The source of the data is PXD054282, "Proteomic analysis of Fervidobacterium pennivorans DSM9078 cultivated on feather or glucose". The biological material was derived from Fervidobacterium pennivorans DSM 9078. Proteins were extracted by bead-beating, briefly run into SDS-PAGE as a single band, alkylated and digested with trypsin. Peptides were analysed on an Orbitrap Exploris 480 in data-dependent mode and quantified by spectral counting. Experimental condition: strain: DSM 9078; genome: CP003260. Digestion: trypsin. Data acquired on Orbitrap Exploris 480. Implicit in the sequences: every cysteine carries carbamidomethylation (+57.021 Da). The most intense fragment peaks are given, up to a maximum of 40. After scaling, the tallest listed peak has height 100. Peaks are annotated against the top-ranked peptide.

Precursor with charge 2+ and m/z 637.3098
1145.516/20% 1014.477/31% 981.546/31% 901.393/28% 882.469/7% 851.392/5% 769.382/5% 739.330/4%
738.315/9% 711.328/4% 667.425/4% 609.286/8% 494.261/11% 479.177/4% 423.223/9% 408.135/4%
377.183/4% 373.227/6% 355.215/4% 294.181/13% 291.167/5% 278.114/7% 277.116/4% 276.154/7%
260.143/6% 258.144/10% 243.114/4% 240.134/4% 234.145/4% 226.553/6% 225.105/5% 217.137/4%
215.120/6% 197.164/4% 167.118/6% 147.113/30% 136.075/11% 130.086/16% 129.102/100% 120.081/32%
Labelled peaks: 120.081 is immonium F | 129.102 is y1-H2O | 130.086 is y1-NH3 | 136.075 is immonium Y | 147.113 is y1 | 243.114 is b2-NH3 | 258.144 is y2-H2O | 260.143 is b2 | 276.154 is y2 | 277.116 is int FE | 355.215 is b3-H2O | 373.227 is b3 | 423.223 is y3 | 479.177 is int YEDA | 494.261 is y4 | 609.286 is y5 | 851.392 is b7 | 901.393 is y7 | 1014.477 is y8 | 1145.516 is y9
Proposed peptide: KMIYEDAFEK, probability 99%
Calculated monoisotopic mass: 1272.6060 Da
Intensity explained: 72%
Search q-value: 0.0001
Protein: Anti-sigma factor antagonist (Ferpe_0996, H9UC62)
Protein positions: 28-37